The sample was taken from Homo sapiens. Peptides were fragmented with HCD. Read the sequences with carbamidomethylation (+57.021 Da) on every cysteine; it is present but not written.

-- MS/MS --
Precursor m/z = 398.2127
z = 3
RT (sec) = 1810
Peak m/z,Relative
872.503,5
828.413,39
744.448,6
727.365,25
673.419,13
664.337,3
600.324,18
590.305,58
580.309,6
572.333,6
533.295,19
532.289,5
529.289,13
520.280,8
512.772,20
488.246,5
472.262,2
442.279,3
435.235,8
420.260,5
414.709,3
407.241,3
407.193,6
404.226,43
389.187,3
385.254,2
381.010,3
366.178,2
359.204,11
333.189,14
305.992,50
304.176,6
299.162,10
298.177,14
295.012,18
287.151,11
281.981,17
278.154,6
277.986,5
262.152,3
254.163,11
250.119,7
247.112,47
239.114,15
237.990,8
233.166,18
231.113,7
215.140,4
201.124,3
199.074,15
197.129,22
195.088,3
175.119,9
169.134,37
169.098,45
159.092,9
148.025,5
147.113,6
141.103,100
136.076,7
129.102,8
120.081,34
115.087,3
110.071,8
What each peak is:
- 110.071: imm. H
- 141.103: a2
- 159.092: imm. W
- 169.098: b2
- 169.134: int(PV-28)
- 175.119: y1
- 197.129: int(PV)
- 201.124: int(VT)
- 239.114: int(TH)
- 262.152: y2
- 298.177: int(PVT)
- 333.189: y3
- 404.226: y4
- 414.709: y7(2+)
- 435.235: int(PVTH)
- 512.772: y9(2+)
- 532.289: int(PPVTH)
- 590.305: y5
- 727.365: y6
- 828.413: y7
Best hit: APPVTHWAASR
Posterior probability: 0.99
Alternative assignments: -
Modified residues: none | Formula: C54H81N17O14 | Calculated monoisotopic mass: 1191.6149 Da | Intensity explained: 52% | From protein: Adrenocortical dysplasia protein homolog (ACD, Q96AP0) | Measured neutral mass: 1191.616 Da | Stretches of unproven order: A1-P2, P3-V4